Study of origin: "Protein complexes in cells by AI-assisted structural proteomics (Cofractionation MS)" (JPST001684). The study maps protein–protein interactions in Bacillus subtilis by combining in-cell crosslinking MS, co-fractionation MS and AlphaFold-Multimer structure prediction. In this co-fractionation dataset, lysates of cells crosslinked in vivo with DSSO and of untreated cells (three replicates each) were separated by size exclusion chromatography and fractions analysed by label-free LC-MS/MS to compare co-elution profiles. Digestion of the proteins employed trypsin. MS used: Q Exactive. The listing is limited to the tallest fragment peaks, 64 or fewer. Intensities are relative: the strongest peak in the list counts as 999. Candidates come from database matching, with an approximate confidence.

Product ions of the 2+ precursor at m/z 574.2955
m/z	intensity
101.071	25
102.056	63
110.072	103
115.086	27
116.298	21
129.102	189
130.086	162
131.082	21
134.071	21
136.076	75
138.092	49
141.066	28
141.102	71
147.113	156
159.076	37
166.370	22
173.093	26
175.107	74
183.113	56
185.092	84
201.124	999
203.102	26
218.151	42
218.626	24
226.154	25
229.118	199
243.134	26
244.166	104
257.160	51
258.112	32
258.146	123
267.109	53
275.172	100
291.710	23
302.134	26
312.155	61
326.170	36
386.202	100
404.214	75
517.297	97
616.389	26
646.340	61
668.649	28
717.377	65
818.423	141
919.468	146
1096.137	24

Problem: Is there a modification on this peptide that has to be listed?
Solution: None to report.

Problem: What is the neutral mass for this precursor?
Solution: 1146.576 Da, i.e. (m/z − 1.00728) × 2.

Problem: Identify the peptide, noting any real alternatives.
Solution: DLTTAEIEQK
Confidence: confident, 99%

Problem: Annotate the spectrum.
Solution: 101.07 = imm(Q) | 102.06 = imm(E) | 129.10 = y1-H2O | 130.09 = y1-NH3 | 147.11 = y1 | 173.09 = internal TA | 175.11 = internal TT-CO | 185.09 = internal TT-H2O | 201.12 = a2 | 203.10 = internal TT | 229.12 = b2 | 243.13 = internal EI | 257.16 = y2-H2O | 258.15 = y2-NH3 | 275.17 = y2 | 302.13 = internal TAE | 312.16 = b3-H2O | 386.20 = y3-H2O | 404.21 = y3 | 517.30 = y4 | 646.34 = y5 | 717.38 = y6 | 818.42 = y7 | 919.47 = y8